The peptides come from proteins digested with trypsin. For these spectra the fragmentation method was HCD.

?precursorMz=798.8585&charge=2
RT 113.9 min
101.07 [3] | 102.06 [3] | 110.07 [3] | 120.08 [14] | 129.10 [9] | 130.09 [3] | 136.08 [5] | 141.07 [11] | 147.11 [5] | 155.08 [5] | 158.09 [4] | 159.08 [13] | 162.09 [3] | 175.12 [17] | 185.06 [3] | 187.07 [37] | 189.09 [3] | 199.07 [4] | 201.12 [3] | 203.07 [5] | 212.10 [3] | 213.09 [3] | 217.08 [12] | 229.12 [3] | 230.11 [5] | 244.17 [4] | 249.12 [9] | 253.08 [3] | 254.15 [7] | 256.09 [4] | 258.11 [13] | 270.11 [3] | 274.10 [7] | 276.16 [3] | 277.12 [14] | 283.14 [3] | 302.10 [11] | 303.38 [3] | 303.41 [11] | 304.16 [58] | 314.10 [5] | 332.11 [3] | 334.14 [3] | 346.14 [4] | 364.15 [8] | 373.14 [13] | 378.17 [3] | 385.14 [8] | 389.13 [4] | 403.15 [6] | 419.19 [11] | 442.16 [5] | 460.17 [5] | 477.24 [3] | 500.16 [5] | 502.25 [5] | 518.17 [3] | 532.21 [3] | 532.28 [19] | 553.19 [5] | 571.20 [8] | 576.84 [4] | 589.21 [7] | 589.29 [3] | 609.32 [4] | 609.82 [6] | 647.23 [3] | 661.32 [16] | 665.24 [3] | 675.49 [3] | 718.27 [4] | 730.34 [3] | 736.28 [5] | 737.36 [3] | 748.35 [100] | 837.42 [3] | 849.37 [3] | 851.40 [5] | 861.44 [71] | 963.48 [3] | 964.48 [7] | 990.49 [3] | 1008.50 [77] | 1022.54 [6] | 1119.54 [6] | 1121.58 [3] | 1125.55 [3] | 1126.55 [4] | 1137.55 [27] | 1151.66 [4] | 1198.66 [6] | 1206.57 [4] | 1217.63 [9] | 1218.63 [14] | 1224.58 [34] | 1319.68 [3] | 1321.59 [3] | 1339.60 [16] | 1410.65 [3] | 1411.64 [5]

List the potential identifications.
  ADADSEFLSELDER	secure, 99%

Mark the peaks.
175.12  y1 +R
304.16  y2 +E
419.19  y3 +D
532.28  y4 +L
661.32  y5 +E
748.35  y6 +S
861.44  y7 +L
1008.50  y8 +F
1137.55  y9 +E
1224.58  y10 +S
1339.60  y11 +D
1410.65  y12 +A
187.07  b2 +AD
258.11  b3 +A
373.14  b4 +D
460.17  b5 +S
589.21  b6 +E
736.28  b7 +F
849.37  b8 +L
158.09  y1-NH3
730.34  y6-H2O
990.49  y8-H2O
1119.54  y9-H2O
1206.57  y10-H2O
1321.59  y11-H2O
442.16  b5-H2O
571.20  b6-H2O
718.27  b7-H2O
159.08  a2
230.11  a3
185.06  int(DS-H2O)
189.09  int(SE-CO)
199.07  int(SE-H2O)
201.12  int(LS)
203.07  int(DS)
217.08  int(SE)
229.12  int(LD)
256.09  int(ADS-H2O)
274.10  int(ADS)
302.10  int(DAD)
314.10  int(DSE-H2O)
332.11  int(DSE)
346.14  int(SEF-H2O)
364.15  int(SEF)
389.13  int(DADS)
403.15  int(ADSE)
477.24  int(SEFL)
102.06  E immonium
120.08  F immonium
1411.64  y12 M+1
Probable co-eluting peptide: FETPGVLNFSPEEK (2+, m/z 797.40): y1 147.11, y2 276.16, b2 277.12, b3 378.17, y4 502.25, y5 589.29, y8 963.48